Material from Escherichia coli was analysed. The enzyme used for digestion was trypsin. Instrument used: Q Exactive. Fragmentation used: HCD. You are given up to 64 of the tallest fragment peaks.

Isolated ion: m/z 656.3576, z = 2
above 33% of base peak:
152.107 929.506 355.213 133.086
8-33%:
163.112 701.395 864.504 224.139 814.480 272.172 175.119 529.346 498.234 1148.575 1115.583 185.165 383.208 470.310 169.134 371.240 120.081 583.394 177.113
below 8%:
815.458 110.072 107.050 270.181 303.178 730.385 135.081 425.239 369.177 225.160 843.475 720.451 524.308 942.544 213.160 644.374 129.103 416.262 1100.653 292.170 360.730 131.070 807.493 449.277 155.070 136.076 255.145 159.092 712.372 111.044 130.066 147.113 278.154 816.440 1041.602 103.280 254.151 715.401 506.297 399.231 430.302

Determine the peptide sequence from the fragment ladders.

Precursor (2+) at m/z 656.3576: neutral mass 1310.701 Da.

For the y series, read from the C-terminus and start from water plus a proton (19.018):
y1 175.119: +156.101 = R
y? 303.178: +128.059 = perhaps Q, or A + G (order unknown)
y? 416.262: +113.084 = L/I
y? 529.346: +113.084 = L/I
y? 644.374: +115.028 = D
y? 701.395: +57.021 = G
y? 814.480: +113.085 = L/I
y? 929.506: +115.026 = D
y? 1115.583: +186.077 = W
From the last y ion up to MH+: 196.12 = perhaps P + V (order unknown)

b series from the N-terminal end, starting value H+ (1.007):
b? 383.208: +382.201 = a gap (residues unknown)
b? 498.234: +115.026 = D

The steps fix <gap 196.12>WDLGDLL<gap 128.059>R, where a mass stands for residues that they leave open. Any L could be I.

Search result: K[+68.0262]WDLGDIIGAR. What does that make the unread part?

Gap 196.12 -> K[+68.0262] (196.121)
Gap 128.059 -> GA (128.059)
The whole peptide comes to 1310.698 Da, against 1310.701 measured.

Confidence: 99%
Peak identities: 159.09 imm. W, 169.13 a1, 175.12 y1, 303.18 y3, 355.21 a2, 383.21 b2, 399.23 y4-NH3, 416.26 y4, 498.23 b3, 529.35 y5, 644.37 y6, 701.40 y7, 814.48 y8, 929.51 y9, 1115.58 y10